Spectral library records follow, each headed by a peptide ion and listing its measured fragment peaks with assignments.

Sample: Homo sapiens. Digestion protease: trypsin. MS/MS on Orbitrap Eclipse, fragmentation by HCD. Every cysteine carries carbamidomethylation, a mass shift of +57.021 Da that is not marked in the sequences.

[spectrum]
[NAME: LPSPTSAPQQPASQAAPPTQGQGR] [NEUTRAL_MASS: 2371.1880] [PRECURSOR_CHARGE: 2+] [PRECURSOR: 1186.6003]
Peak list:
172.9401(5.8);
229.0163(10.8);
229.0447(10.3);
354.1779(7.4) [internal-PQQ];
383.1903(6.6) [internal-PSPT];
417.2195(8.3) [y(4)];
541.2501(6.1);
541.5268(5.4);
593.5532(5.3);
626.3483(10.2) [a(7)];
636.3298(13.5) [b(7)-H2O];
654.3419(16.4) [b(7)];
743.3769(9.7) [y(7)];
823.4058(7.8) [y(8)-NH3];
840.4308(100.0) [y(8)];
851.4292(8.3) [y(17)-NH3 2+];
859.9286(12.0) [y(17) 2+];
879.4437(8.1) [b(9)];
894.4430(6.8) [y(9)-NH3];
911.4631(14.3) [y(9)];
911.6840(7.4);
982.5001(7.0) [y(10)];
1007.5173(12.3) [b(10)];
1038.0143(8.6) [y(21) 2+];
1038.5194(13.3) [y(21) 2+ isotope];
1110.5569(6.3) [y(11)];
1130.0619(8.5) [y(23) 2+];
1178.1002(11.1) [precursor-NH3 2+];
1197.5745(7.3) [y(12)];
1365.6827(57.6) [y(14)];
1493.7583(9.2) [y(15)];
1532.7705(16.1) [b(16)];
1533.7446(7.9);
1718.8671(57.1) [y(17)];
1719.8452(32.7);
1769.0365(6.7)
Reliability: 0.99

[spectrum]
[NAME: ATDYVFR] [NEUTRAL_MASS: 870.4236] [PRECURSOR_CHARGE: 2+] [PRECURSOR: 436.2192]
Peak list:
120.0809(31.2) [Imm-F];
127.0864(8.8);
129.0667(15.8);
129.1019(81.1);
130.0863(64.8);
134.4048(8.2);
136.0759(28.1) [Imm-Y];
143.1179(10.0);
145.0969(40.1) [a(2)];
147.1123(91.1);
155.0808(18.0) [b(2)-H2O];
173.0922(19.8) [b(2)];
175.1191(33.8) [y(1)];
195.0748(8.6);
197.1275(15.3);
199.1800(48.9);
217.0831(10.7);
227.1756(14.6);
229.0254(20.7);
241.0807(15.2);
242.1871(9.1);
244.1264(9.5);
251.1052(10.1);
260.1967(57.7);
322.1885(14.6) [y(2)];
322.6833(46.1);
341.2200(9.2);
358.9253(16.6);
368.1594(12.7);
369.1403(59.1);
373.2796(31.9);
389.2415(9.1);
421.2549(25.7) [y(3)];
426.7655(10.1);
427.2610(50.0);
454.2268(15.2);
481.2425(29.8);
482.2239(11.3);
486.3672(29.6);
516.2269(9.6);
584.3208(72.8) [y(4)];
594.3219(44.1);
597.4030(15.2);
614.4225(10.4);
615.4142(11.6);
644.3638(69.4);
659.0347(8.7);
699.3454(100.0) [y(5)];
707.4121(11.3);
708.4272(9.4);
743.4913(9.8);
800.3911(22.9) [y(6)]
Reliability: 0.99

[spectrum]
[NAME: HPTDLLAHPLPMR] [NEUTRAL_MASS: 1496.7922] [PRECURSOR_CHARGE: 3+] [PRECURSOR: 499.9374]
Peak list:
120.0808(34.8);
129.1019(12.6);
136.0754(10.4);
136.3685(8.2);
138.2182(8.5);
171.1119(12.2);
175.1194(19.9) [y(1)];
183.1487(19.3);
229.0103(10.4);
229.0364(29.4);
235.1187(33.9) [b(2)];
273.5372(8.6);
282.3482(9.0);
314.1346(13.8) [internal-PTD];
324.2265(9.9);
396.8099(10.3);
403.2133(38.1) [y(3)];
432.2553(27.5);
526.3378(10.8);
547.2843(27.5);
554.3288(28.2);
613.3466(100.0) [y(5)];
632.3472(17.3) [y(11) 2+];
648.3278(31.2);
667.4103(60.8);
675.3633(11.1);
680.8767(17.9) [y(12) 2+];
719.3629(49.1);
720.3830(14.2);
748.4008(29.6) [b(7)];
750.4007(21.6) [y(6)];
751.4196(11.7);
821.4529(24.5) [y(7)];
832.4609(10.8)
Reliability: 0.99